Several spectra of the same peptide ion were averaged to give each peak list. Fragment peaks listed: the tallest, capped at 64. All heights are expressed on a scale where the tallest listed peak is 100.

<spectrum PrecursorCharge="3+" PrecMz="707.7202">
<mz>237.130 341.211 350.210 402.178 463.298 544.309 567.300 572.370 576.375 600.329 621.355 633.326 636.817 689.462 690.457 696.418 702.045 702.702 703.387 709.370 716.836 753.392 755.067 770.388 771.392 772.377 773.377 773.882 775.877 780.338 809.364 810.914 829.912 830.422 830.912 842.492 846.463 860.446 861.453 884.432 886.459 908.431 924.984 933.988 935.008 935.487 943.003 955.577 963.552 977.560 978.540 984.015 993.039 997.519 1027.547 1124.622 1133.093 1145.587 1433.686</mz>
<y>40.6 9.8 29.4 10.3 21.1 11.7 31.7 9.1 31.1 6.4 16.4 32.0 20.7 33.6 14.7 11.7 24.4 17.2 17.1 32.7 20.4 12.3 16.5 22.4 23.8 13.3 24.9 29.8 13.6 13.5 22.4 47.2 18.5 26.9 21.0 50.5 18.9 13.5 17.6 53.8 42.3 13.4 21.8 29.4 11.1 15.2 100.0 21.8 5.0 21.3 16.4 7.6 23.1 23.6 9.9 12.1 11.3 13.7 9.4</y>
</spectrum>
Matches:
#1 HVLLLLC[Carbamidomethyl]QFINHMEVVR, probability 0.99
Modifications: carbamidomethylation on C7 | Formula: C96H157N27O23S2 | Calculated monoisotopic mass: 2120.1387 Da | Matched intensity: 54% | Cleavages seen: 11 of 16 | Residues whose order the peaks leave open: H1-V2, M13-R17
Annotated peaks:
943.00: y15²⁺
884.43: y7
886.46: y14²⁺
237.13: b2
689.46: b6
633.33: y5
576.38: b5
773.88: y12²⁺ isotope
933.99: y15-H2O²⁺
350.21: b3
830.42: y13²⁺ isotope
773.38: y12²⁺
702.05: parent-NH3³⁺
997.52: y8
770.39: y6
977.56: b8
463.30: b4
830.91: y13²⁺ 2nd isotope
636.82: y10²⁺
716.84: y11²⁺
829.91: y13²⁺
690.46: b6 isotope
1124.62: b9
402.18: int(LC[Carbamidomethyl]Q)
984.02: y16-NH3²⁺

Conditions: organism=Zea mays. For these spectra the fragmentation method was CID.